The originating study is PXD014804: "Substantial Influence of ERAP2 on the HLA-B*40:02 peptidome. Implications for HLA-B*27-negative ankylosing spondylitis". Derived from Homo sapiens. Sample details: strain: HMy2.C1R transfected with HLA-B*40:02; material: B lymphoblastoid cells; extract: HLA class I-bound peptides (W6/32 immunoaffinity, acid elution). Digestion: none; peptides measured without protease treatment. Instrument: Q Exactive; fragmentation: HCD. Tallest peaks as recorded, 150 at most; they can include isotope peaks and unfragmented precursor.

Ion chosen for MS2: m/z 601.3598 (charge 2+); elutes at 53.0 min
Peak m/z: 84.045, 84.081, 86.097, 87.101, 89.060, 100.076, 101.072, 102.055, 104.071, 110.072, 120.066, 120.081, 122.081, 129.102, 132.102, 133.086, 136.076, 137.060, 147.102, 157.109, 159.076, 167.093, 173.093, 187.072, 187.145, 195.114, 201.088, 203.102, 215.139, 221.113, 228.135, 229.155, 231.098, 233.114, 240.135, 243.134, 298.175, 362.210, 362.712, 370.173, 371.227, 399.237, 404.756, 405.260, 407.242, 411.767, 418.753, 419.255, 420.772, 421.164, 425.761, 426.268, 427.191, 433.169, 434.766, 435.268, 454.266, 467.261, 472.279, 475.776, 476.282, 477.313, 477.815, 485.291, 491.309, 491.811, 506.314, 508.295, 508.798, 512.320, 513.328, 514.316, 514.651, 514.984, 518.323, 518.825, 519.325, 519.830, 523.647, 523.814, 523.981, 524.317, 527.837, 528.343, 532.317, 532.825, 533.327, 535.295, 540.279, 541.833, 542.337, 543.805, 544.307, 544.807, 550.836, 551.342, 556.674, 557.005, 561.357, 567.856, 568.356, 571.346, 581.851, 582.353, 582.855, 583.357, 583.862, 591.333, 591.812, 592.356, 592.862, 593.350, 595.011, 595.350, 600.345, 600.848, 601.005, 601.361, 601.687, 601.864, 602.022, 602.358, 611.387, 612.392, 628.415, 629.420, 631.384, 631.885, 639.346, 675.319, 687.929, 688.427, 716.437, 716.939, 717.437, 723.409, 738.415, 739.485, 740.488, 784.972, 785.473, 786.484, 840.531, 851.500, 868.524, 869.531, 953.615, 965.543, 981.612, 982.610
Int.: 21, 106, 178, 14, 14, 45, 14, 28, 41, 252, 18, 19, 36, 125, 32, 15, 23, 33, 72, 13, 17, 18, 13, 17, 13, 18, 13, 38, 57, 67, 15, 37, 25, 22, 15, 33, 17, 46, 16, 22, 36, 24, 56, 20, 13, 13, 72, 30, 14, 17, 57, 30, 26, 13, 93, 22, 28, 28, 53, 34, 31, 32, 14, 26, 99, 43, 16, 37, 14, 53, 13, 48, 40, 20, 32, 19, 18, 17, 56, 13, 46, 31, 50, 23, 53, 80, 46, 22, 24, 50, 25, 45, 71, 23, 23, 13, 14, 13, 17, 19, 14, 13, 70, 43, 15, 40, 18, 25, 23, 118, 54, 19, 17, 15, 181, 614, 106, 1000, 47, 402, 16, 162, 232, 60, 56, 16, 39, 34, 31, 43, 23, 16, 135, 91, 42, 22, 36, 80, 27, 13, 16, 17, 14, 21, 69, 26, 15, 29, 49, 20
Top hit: REILVKELTT
Estimated probability: 0.99
Other candidates: n/a
Modified residues: none; Elemental formula: C53H96N14O17; Calculated mass: 1200.7078 Da; Error: -2.3 ppm; Share of listed intensity explained: 43%; Bonds covered: 7 of 9; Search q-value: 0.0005; Protein: Interferon regulatory factor 4 (IRF4, Q15306); Precursor neutral mass: 1200.705 Da; Order taken from the database: R1-I3
Annotated peaks: 120.066 -> y1+ | 221.113 -> y2+ | 591.333 -> y5+ | 399.237 -> b3+ | 512.320 -> b4+ | 611.387 -> b5+ | 739.485 -> b6+ | 868.524 -> b7+ | 434.766 -> b7++ | 981.612 -> b8+ | 491.309 -> b8++ | 541.833 -> b9++ | 102.055 -> y1-H2O+ | 203.102 -> y2-H2O+ | 785.473 -> y7-H2O+ | 851.500 -> b7-NH3+ | 425.761 -> b7-H2O++ | 532.825 -> b9-H2O++ | 840.531 -> a7+ | 953.615 -> a8+ | 592.356 -> p-H2O++ | 601.361 -> p++ | 371.227 -> int KEL | 472.279 -> int KELT | 84.045 -> immonium E-H2O | 84.081 -> immonium K-NH3 | 86.097 -> immonium L/I | 87.101 -> immonium L/I 13C | 435.268 -> b7++ 13C | 491.811 -> b8++ 13C | 513.328 -> b4+ 13C | 533.327 -> b9-H2O++ 13C | 542.337 -> b9++ 13C | 592.862 -> p-H2O++ 13C | 601.864 -> p++ 13C | 612.392 -> b5+ 13C | 740.488 -> b6+ 13C | 869.531 -> b7+ 13C | 982.610 -> b8+ 13C